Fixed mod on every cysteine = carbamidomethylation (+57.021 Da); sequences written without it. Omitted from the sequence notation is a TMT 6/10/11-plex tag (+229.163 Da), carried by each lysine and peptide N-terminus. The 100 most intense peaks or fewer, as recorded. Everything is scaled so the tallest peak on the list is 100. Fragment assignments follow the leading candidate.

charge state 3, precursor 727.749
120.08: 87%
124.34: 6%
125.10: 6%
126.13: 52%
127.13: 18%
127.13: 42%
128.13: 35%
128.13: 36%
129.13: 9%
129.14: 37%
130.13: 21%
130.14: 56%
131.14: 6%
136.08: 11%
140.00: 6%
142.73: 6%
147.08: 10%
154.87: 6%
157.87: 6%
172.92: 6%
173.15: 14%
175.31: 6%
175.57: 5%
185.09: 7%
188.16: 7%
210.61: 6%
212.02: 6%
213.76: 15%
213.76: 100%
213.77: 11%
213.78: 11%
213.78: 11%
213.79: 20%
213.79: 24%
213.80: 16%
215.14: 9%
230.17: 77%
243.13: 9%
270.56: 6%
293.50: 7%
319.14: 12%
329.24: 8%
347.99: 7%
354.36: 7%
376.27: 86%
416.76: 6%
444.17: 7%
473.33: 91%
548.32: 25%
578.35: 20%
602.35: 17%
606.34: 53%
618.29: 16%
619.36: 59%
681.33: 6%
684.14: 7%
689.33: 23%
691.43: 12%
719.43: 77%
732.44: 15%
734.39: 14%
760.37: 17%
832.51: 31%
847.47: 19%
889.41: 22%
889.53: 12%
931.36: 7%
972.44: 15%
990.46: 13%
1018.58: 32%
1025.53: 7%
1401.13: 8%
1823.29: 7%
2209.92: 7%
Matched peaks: 120.08 imm F, 126.13 reporter, 127.13 reporter, 127.13 reporter, 128.13 reporter, 128.13 reporter, 129.13 reporter, 129.14 reporter, 130.13 reporter, 130.14 reporter, 131.14 reporter, 136.08 imm Y, 230.17 cleaved tag, 319.14 int. FGN, 329.24 b1, 376.27 y1, 548.32 y3, 578.35 a4, 606.34 b4, 619.36 y4, 691.43 a5, 719.43 b5, 732.44 y5, 832.51 b6, 889.53 b7, 1018.58 b8
Ranked matches:
* VGGYILGEFGNLIAGDK - 0.99
Molecular formula: C95[13C]8H163N21[15N]2O28 | Calculated mass: 2180.2247 Da | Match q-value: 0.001 | Neutral mass: 2180.225 Da

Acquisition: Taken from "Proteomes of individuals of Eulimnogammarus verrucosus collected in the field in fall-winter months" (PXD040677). Sample conditions: organism: Eulimnogammarus verrucosus; material: whole body; setting: lake littoral, field collected. Digestion enzyme: trypsin. Run on Q Exactive HF. The software merged each recognised isotope cluster into one peak at charge 1.